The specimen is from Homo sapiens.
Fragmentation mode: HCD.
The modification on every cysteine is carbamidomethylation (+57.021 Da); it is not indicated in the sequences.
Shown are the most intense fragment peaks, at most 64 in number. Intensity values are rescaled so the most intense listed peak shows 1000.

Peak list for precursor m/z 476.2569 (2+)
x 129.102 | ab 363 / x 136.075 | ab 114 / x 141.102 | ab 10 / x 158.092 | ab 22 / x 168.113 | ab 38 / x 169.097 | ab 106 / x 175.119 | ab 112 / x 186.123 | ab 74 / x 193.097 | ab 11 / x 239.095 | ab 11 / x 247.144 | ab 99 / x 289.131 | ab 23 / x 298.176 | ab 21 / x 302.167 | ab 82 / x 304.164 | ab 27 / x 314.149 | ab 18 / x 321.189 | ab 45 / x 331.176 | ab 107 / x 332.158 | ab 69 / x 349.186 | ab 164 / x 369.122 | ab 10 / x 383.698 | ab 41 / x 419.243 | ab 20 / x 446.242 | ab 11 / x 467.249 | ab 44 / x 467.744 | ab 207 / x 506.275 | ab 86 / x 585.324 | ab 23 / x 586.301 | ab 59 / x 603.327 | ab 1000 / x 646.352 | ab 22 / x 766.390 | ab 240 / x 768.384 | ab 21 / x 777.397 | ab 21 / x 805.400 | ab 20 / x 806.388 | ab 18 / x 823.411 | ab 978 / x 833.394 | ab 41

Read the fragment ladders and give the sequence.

Precursor (2+) at m/z 476.2569: neutral mass 950.499 Da.

y series from the C-terminal end, starting value H2O + H+ (19.018):
y1 175.119: +156.101 = R
y3 419.243: +244.124 = perhaps F + P, or L/I + M (order unknown)
y4 506.275: +87.032 = S
y5 603.327: +97.052 = P
y6 766.390: +163.063 = Y
y7 823.411: +57.021 = G
From the final y ion to the full peptide (MH+): 128.10 = K

Beginning at a proton (1.007), read the b ions from the N-terminus:
b2 186.123: +185.116 = perhaps G + K (order unknown)
b3 349.186: +163.063 = Y
b4 446.242: +97.056 = P
b6 646.352: +200.110 = perhaps L/I + S, or T + V (order unknown)
b7 777.397: +131.045 = M
Beyond the last b ion, up to the whole peptide (MH+, less water): 156.10 = R

Across the two ladders, b 646.352 to the complement of y 419.243: 113.08 = L/I

The peptide comes out as KGYPSLMR, calculated mass 950.501 Da. These steps cannot tell L from I.

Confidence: confident, 99%
Fragment annotation:
- y(1), 175.119
- y(3), 419.243
- y(4), 506.275
- y(5), 603.327
- y(5)²⁺, 302.167
- y(6), 766.390
- y(6)²⁺, 383.698
- y(7), 823.411
- b(2), 186.123
- b(3), 349.186
- b(4), 446.242
- b(6), 646.352
- b(7), 777.397
- y(1)-NH3, 158.092
- y(2)-NH3, 289.131
- y(5)-NH3, 586.301
- y(7)-H2O, 805.400
- y(7)-NH3, 806.388
- b(2)-H2O, 168.113
- b(2)-NH3, 169.097
- b(3)-H2O, 331.176
- b(3)-NH3, 332.158
- a(3), 321.189
- parent-H2O²⁺, 467.249
- parent-NH3²⁺, 467.744
- int PSL, 298.176
- immonium Y, 136.075